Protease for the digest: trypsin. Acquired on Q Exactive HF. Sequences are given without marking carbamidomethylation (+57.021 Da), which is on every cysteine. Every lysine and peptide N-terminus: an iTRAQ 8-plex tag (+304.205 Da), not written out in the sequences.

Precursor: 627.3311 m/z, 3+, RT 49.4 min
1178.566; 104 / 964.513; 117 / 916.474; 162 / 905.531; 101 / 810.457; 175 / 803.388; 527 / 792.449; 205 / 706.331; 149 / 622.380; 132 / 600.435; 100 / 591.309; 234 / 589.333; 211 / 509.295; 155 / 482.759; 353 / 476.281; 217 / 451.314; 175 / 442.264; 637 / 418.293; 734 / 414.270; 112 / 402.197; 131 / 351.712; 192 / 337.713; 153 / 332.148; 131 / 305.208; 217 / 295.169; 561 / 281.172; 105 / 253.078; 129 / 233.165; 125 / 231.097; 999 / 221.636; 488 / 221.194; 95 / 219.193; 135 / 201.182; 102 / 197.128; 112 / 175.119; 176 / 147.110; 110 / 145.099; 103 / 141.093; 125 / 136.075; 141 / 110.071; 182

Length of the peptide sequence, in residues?
The peptide has 13 residues.

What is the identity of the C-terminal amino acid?
The residue is arginine (R).

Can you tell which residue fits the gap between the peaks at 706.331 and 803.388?
The spacing comes out at 97.057. That corresponds to proline (P), residue mass 97.053.

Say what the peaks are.
y1 = 175.12 | y4 = 476.28 | y5 = 591.31 | y6 = 706.33 | y7 = 803.39 | y7²⁺ = 402.20 | y8 = 916.47 | y10 = 1178.57 | b1 = 442.26 | b1²⁺ = 221.64 | b2 = 589.33 | b2²⁺ = 295.17 | b3²⁺ = 351.71 | b5 = 964.51 | b5²⁺ = 482.76 | a1 = 414.27 | immonium H = 110.07

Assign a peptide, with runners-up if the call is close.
{"HFIFDLPDDTLSR": 0.99}

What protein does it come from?
Uncharacterized protein (C7M84_008995, A0A3R7MC62), residues 540 to 552 (shared; other genes: 1).

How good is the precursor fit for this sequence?
Computed m/z 627.3334, giving -3.6 ppm error.

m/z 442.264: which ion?
For m/z 442.264, the assignment is b1: the first residue (H), charge 1+.

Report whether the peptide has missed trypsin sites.
Missed sites: 0.